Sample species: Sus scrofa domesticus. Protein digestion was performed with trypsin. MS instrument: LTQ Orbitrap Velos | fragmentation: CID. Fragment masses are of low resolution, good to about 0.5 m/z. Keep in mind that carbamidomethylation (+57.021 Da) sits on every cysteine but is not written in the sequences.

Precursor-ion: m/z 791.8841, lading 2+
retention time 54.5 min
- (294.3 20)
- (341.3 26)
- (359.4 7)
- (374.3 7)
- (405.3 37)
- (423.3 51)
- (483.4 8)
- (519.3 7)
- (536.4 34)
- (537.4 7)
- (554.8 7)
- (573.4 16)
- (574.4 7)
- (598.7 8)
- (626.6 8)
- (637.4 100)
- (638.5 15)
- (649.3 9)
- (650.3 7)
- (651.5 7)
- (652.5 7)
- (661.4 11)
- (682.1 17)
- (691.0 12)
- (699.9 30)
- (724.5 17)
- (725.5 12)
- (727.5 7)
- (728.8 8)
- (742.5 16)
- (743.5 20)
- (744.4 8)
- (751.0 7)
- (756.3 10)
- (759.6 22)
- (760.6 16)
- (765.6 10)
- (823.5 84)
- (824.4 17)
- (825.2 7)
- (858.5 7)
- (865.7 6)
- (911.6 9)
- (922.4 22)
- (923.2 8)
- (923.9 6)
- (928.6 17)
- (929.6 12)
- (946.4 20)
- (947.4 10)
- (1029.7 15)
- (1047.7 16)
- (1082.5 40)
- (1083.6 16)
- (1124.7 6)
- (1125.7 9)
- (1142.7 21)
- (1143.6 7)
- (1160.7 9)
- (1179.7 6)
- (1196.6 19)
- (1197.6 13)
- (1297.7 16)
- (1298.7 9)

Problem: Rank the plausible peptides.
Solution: {"ALTTNCVWTIEM[+15.9949]K": "very strong"}

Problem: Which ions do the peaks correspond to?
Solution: y2 294.3; a4 359.4; y3-H2O 405.3; y3 423.3; b5-H2O 483.4; y4-NH3 519.3; y4 536.4; y4 13C 537.4; y5 637.4; y5 13C 638.5; b6 661.4; y11++ 699.9; b7-H2O 742.5; b7-NH3 743.5; b7-NH3 13C 744.4; y6 823.5; y6 13C 824.4; y7 922.4; b8 946.4; b8 13C 947.4; b9-H2O 1029.7; b9 1047.7; y8 1082.5; y8 13C 1083.6; b10-H2O 1142.7; b10 1160.7; y9-NH3 1179.7; y9 1196.6; y9 13C 1197.6; y10 1297.7; y10 13C 1298.7

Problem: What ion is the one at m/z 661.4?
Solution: At m/z 661.4: b6, corresponding to the first 6 residues (ALTTNC), charge 1+.

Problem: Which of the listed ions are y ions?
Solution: y2, y3, y4, y5, y6, y7, y8, y9, y10 and y11.

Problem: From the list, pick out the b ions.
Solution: b6, b8, b9 and b10.